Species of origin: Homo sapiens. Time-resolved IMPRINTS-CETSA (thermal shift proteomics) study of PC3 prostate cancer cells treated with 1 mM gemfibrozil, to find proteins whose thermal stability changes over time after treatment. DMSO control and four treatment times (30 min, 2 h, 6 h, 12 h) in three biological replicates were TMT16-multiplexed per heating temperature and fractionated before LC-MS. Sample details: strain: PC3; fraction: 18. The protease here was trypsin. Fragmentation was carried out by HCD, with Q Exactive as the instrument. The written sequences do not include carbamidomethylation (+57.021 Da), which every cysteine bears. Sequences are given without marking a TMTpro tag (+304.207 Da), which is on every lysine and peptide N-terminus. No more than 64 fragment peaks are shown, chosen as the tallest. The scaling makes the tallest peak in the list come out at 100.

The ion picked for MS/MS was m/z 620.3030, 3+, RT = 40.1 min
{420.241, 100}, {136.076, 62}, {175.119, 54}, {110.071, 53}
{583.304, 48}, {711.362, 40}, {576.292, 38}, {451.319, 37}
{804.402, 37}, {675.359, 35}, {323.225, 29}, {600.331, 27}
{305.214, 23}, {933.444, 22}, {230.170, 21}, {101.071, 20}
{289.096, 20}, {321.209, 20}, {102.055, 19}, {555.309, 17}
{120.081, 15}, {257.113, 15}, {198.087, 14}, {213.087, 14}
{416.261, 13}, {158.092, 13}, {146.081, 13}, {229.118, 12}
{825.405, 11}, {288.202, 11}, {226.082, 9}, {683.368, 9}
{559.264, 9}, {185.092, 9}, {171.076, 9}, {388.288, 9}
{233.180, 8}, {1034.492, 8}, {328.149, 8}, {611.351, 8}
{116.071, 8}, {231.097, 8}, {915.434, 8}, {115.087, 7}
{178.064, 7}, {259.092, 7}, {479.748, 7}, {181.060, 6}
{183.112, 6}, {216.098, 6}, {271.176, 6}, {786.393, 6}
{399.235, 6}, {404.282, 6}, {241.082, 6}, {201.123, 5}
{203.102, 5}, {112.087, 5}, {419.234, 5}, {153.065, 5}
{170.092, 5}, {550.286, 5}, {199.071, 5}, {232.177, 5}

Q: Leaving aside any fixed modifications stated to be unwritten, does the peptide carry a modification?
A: No.

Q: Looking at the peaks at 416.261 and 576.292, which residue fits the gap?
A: The step is 160.031; cysteine (C) with carbamidomethylation has residue mass 160.031 and matches it.

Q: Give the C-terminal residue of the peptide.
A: R, arginine.

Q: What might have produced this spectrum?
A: DYQNTEEVCQLR
Probability correct: 0.99
Close rivals: none

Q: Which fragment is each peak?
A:
- b1, 420.241
- immonium Y, 136.076
- y1, 175.119
- b2, 583.304
- b3, 711.362
- y4, 576.292
- y6, 804.402
- y5, 675.359
- cleaved tag, 305.214
- y7, 933.444
- immonium Q, 101.071
- int. CQ, 289.096
- immonium E, 102.055
- a2, 555.309
- int. NT-H2O, 198.087
- int. TE-H2O, 213.087
- y3, 416.261
- y1-NH3, 158.092
- int. EV, 229.118
- b4, 825.405
- y2, 288.202
- a3, 683.368
- y4-NH3, 559.264
- y8, 1034.492
- int. TE, 231.097
- y7-H2O, 915.434
- int. EE, 259.092
- int. NT, 216.098
- y2-NH3, 271.176
- y6-H2O, 786.393
- y3-NH3, 399.235
- int. EE-H2O, 241.082
- int. EV-CO, 201.123
- int. TE-CO, 203.102
- immonium R-NH3, 112.087

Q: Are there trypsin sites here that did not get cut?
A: No missed cleavages.

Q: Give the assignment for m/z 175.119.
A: m/z 175.119 is assigned as y1, that is, the last residue (R), charge 1+.